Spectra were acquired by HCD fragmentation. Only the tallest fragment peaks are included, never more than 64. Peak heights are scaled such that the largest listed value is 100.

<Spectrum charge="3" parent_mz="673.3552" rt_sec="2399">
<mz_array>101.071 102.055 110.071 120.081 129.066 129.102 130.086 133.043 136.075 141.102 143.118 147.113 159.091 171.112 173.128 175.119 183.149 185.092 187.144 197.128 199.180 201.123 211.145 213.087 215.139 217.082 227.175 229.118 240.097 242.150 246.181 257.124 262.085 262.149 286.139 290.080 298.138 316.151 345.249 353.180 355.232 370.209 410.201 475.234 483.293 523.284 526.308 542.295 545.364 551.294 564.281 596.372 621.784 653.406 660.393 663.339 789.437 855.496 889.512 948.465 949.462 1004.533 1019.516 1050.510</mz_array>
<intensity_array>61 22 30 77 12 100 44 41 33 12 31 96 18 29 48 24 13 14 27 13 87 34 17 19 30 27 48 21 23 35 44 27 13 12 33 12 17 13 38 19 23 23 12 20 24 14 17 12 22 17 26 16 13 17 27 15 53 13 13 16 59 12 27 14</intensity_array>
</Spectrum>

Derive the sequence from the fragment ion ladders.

The neutral mass of the precursor (m/z 673.3552, 3+) is 2017.044 Da.

y-ion series, C-terminus onward, starting at 19.018 (water plus a proton):
y1 147.113: +128.095 = K
y2 246.181: +99.068 = V
y3 345.249: +99.068 = V
y5 545.364: +200.115 = possibly L/I + S, or T + V
y6 660.393: +115.029 = D
y7 789.437: +129.044 = E
y8 949.462: +160.025 = C(+57.02)
y9 1050.510: +101.048 = T
Delta (MH+ - last y): 967.54 = an unresolved gap

b series, read from the N-terminus, starting from a proton (1.007):
b2 227.175: +226.168 = perhaps L/I + L/I
b3 355.232: +128.057 = Q
b4 483.293: +128.061 = Q
b5 596.372: +113.079 = L/I

Across the two ladders, b 596.372 to the complement of y 1050.510: 372.18 = perhaps W + W

These singly charged ions give only part of the sequence: [gap 226.168]QQL[gap 372.18]TC[Carbamidomethyl]ED[gap 200.115]VVK. Each L may be isoleucine.

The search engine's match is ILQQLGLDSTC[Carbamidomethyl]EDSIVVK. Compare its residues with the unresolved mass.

IL weighs 226.168, for the gap of 226.168.
GLDS weighs 372.164, for the gap of 372.18.
SI weighs 200.116, for the gap of 200.115.
Its calculated mass is 2017.040 Da, and the precursor gives 2017.044.

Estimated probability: 0.99
Peak identities:
y1 147.113
y2 246.181
y3 345.249
y3 2+ 173.128
y5 545.364
y6 660.393
y7 789.437
y8 949.462
y8 2+ 475.234
y9 1050.510
b2 227.175
b3 355.232
b4 483.293
b5 596.372
y1-H2O 129.102
y1-NH3 130.086
a2 199.180
GLD internal 286.139
LDS-H2O internal 298.138
LDS internal 316.151
LQQ internal 370.209
imm(Q) 101.071
imm(E) 102.055
imm(C(cam)) 133.043